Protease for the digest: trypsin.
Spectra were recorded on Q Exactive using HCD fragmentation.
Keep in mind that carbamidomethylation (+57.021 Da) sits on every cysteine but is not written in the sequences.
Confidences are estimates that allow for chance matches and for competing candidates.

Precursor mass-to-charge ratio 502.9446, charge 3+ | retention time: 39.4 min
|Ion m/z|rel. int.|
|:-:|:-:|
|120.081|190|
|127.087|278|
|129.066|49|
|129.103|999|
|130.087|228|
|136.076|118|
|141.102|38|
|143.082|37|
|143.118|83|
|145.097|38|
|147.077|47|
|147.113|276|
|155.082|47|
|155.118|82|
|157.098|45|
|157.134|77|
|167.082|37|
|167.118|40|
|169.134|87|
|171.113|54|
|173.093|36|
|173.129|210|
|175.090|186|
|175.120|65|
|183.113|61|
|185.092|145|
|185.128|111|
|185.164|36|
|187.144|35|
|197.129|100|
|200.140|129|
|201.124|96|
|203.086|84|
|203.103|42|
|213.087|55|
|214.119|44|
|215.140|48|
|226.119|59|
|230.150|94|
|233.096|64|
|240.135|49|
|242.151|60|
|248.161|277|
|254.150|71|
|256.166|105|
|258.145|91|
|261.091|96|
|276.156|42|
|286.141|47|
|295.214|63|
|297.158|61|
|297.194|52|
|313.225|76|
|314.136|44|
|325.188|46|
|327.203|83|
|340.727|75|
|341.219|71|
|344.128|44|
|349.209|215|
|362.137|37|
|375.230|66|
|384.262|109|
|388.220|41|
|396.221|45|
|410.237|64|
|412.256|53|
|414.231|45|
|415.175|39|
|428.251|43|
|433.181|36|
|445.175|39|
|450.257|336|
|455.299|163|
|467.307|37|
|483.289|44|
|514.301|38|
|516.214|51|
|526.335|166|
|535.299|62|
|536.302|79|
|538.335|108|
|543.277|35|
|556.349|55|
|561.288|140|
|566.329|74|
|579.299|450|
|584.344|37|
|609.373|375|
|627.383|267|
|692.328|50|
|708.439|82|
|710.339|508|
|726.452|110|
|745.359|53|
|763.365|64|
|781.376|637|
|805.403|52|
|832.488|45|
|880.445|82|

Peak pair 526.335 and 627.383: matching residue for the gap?
Measured gap 101.048 versus residue mass 101.048: a match to threonine (T).

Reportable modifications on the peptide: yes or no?
Nope.

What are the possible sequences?
AKLAAATVAMETTTK - 99%

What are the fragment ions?
129.103 y_1-H2O; 130.087 y_1-NH3; 143.082 int AA; 143.118 int VA-CO; 145.097 int AT-CO; 147.113 y_1; 155.082 int AT-H2O; 157.134 int LA-CO; 171.113 int VA; 173.093 int AT; 173.129 int TV-CO; 175.090 int AM-CO; 183.113 b_2-NH3; 185.092 int TT-H2O; 185.128 int LA; 200.140 b_2; 201.124 int TV; 203.086 int AM; 203.103 int TT; 214.119 int AAA; 230.150 y_2-H2O; 233.096 int ME-CO; 248.161 y_2; 256.166 int LAA; 261.091 int ME; 295.214 b_3-H2O; 313.225 b_3; 327.203 int LAAA; 344.128 int MET-H2O; 349.209 y_3; 362.137 int MET; 384.262 b_4; 450.257 y_4; 455.299 b_5; 526.335 b_6; 561.288 y_5-H2O; 579.299 y_5; 609.373 b_7-H2O; 627.383 b_7; 692.328 y_6-H2O; 708.439 b_8-H2O; 710.339 y_6; 726.452 b_8; 763.365 y_7-H2O; 781.376 y_7; 880.445 y_8

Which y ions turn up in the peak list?
y1, y2, y3, y4, y5, y6, y7 and y8.

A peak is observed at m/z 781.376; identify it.
That's y_7 at m/z 781.376, in other words the last 7 residues (AMETTTK), charge 1+.

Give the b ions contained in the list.
b2, b3, b4, b5, b6, b7 and b8.